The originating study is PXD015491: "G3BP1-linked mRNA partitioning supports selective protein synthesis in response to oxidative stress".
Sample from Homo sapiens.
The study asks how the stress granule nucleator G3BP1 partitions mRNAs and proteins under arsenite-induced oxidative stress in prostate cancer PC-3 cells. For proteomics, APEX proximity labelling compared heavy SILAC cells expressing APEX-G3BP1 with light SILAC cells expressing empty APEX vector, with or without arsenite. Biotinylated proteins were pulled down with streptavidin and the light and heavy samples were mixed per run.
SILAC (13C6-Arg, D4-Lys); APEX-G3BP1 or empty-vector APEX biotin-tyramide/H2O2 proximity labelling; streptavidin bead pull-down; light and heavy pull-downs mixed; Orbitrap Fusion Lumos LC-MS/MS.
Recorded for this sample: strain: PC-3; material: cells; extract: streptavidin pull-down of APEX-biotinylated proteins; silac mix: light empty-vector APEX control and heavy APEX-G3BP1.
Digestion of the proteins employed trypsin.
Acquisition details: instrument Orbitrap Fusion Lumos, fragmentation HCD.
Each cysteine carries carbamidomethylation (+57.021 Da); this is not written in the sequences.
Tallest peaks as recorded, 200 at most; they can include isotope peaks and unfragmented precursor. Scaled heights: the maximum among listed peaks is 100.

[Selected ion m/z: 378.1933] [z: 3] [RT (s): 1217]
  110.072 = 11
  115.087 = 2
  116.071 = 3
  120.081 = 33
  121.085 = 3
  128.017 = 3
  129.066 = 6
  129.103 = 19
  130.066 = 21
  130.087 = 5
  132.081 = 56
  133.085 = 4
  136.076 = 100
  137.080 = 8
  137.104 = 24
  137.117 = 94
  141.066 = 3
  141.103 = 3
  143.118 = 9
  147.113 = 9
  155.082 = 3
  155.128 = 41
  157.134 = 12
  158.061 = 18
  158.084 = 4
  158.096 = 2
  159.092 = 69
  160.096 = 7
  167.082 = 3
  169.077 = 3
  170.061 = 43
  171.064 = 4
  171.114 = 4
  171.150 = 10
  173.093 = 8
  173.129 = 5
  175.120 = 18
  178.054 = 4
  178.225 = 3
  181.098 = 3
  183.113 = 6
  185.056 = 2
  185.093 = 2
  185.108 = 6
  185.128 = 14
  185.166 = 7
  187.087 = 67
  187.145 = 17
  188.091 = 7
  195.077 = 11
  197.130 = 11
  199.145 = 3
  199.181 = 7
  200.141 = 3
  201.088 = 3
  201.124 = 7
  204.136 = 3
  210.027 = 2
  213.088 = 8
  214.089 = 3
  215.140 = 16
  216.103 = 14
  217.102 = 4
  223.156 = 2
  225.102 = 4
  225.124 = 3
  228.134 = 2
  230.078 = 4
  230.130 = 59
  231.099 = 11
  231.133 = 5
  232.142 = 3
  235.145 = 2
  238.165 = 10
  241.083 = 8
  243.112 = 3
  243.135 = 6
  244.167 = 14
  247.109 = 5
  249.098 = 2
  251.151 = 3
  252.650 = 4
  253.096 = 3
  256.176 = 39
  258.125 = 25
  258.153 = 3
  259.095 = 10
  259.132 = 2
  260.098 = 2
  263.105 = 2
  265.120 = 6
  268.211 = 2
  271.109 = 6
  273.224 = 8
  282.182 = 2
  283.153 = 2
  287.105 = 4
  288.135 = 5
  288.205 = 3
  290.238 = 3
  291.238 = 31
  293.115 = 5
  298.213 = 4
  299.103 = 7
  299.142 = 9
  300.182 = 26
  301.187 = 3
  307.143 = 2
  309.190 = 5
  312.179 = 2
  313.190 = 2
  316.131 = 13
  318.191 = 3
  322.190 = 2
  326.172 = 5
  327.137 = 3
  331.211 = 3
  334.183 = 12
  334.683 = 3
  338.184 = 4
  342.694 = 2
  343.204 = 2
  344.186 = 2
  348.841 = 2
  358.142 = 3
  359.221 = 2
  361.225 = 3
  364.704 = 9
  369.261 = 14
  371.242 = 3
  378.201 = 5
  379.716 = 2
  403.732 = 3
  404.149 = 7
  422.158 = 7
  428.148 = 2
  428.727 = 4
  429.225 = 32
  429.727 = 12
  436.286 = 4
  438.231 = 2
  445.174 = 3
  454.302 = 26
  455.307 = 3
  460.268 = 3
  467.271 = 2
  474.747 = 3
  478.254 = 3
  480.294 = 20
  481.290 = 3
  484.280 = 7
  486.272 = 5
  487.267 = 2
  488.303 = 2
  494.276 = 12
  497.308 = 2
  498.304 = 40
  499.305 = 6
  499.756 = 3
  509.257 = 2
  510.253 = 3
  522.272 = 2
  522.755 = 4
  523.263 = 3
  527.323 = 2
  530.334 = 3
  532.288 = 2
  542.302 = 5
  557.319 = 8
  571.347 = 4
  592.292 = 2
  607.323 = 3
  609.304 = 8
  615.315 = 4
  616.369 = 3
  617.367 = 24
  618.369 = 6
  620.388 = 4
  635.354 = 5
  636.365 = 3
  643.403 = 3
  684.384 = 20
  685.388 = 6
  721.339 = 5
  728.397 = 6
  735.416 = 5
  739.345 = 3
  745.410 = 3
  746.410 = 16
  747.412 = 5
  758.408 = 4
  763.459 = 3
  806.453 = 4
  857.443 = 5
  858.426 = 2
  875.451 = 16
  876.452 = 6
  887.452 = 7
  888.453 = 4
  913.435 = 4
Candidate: AWEEYYK[Label:13C(6)15N(2)]K[Label:13C(6)15N(2)] [0.99]
Bond coverage: 6 of 7
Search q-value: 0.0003
Precursor neutral mass: 1131.558 Da
Order not fixed by the main ion series: A1-W2
What each peak is:
136.076 Imm-Y
137.080 Imm-Y 13C
137.117 y1-18
155.128 y1
159.092 Imm-W
160.096 Imm-W 13C
230.130 a2
231.133 a2 13C
258.125 b2
291.238 y2
309.190 y4^2
364.704 y5-18^2
404.149 internal EEY-18
422.158 internal EEY
429.225 y6-18^2
429.727 y6-18^2 13C
438.231 y6^2
445.174 internal WEE
454.302 y3
455.307 y3 13C
522.755 y7-17^2
592.292 internal EYYK[Label:13C(6)15N(2)]
617.367 y4
618.369 y4 13C
728.397 y5-18
746.410 y5
747.412 y5 13C
857.443 y6-18
858.426 y6-17
875.451 y6
876.452 y6 13C